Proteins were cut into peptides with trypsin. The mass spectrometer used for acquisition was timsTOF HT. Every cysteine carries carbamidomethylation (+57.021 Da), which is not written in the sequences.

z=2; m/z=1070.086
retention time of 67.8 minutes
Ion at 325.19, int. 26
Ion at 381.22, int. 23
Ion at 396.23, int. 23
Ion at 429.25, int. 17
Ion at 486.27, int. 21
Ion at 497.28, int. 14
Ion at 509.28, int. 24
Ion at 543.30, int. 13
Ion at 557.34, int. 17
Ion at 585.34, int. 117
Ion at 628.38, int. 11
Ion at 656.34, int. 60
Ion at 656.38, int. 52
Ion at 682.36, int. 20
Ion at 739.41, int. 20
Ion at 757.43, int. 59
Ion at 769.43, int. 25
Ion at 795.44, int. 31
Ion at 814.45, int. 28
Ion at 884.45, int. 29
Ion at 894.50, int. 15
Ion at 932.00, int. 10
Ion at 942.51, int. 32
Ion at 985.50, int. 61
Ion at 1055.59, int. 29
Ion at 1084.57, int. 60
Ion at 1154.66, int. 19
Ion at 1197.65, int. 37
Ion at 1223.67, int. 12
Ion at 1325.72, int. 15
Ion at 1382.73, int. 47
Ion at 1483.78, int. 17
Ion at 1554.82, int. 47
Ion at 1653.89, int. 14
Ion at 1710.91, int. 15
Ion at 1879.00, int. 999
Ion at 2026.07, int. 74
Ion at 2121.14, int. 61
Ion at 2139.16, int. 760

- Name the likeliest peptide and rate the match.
  - IFPAGVATGQLVTDIFQYAK: 99%

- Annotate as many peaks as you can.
  381.22 (y3); 509.28 (y4); 656.34 (y5); 769.43 (y6); 884.45 (y7); 985.50 (y8); 1084.57 (y9); 1197.65 (y10); 1325.72 (y11); 1382.73 (y12); 1483.78 (y13); 1554.82 (y14); 1653.89 (y15); 1710.91 (y16); 1879.00 (y18); 2026.07 (y19); 429.25 (b4); 486.27 (b5); 585.34 (b6); 656.38 (b7); 757.43 (b8); 814.45 (b9); 942.51 (b10); 1055.59 (b11); 1154.66 (b12); 739.41 (b8-H2O); 628.38 (a7); 2139.16 (precursor); 325.19 (PAGV internal); 396.23 (PAGVA internal); 497.28 (PAGVAT internal)